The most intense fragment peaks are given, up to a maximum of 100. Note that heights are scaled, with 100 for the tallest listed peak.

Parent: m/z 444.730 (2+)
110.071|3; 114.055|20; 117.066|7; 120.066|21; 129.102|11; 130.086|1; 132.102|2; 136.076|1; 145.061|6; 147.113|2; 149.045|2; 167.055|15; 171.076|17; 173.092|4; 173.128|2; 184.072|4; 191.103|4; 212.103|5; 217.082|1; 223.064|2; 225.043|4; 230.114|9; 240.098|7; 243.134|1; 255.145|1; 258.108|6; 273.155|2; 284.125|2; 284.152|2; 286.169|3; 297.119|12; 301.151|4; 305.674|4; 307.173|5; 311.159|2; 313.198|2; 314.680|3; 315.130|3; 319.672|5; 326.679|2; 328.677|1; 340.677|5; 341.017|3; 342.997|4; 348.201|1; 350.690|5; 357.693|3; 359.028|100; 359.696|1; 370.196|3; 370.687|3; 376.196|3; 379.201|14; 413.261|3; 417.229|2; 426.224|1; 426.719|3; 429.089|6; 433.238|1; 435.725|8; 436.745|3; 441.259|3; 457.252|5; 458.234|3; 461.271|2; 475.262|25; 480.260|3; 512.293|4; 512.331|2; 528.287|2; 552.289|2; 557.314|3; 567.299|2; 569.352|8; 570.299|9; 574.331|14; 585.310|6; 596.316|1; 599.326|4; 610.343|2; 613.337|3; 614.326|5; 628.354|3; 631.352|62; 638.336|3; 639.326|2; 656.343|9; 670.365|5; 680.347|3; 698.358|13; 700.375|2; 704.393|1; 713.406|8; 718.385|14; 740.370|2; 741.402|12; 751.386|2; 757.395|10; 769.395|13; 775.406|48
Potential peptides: {"(ac)-AGSGVRQAT": "99%"}
PTMs: acetylation on the N-terminus; Explained intensity: 59%; Bond coverage: 8 of 8; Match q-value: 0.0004; Protein's organism: Homo sapiens
Fragment ions:
ion	m/z
y_1+ +T	120.07
y_2+ +A	191.10
y_4+ +RQ	475.26
y_5+ +V	574.33
y_6+ +G	631.35
y_7+ +S	718.39
y_7++	359.70
y_8+ +G	775.41
b_1+ +(ac)-A	114.06
b_2+ +G	171.08
b_3+ +S	258.11
b_4+ +G	315.13
b_6+ +VR	570.30
b_7+ +Q	698.36
b_8+ +A	769.40
y_2-H2O+	173.09
y_3-H2O+	301.15
y_4-H2O+	457.25
y_4-NH3+	458.23
y_6-H2O+	613.34
y_6-NH3+	614.33
y_6-H2O++	307.17
y_7-H2O+	700.38
y_7-H2O++	350.69
y_8-H2O+	757.40
y_8-H2O++	379.20
b_3-H2O+	240.10
b_4-H2O+	297.12
b_6-H2O+	552.29
b_7-H2O+	680.35
b_7-H2O++	340.68
b_8-H2O+	751.39
b_8-H2O++	376.20
a_3+	230.11
a_7+	670.37
a_8+	741.40
prec-H2O++	435.73
internal-GS-CO	117.07
internal-GS	145.06
internal-GVR	313.20
internal-GVRQ	441.26

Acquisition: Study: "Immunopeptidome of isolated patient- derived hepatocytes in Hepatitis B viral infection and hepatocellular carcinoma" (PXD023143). The sample was sourced from Homo sapiens. Conditions of this sample: extract: HLA-I bound peptides (immunoprecipitation). The peptides went into the measurement without being digested by a protease. MS instrument: Orbitrap Fusion Lumos | fragmentation: HCD.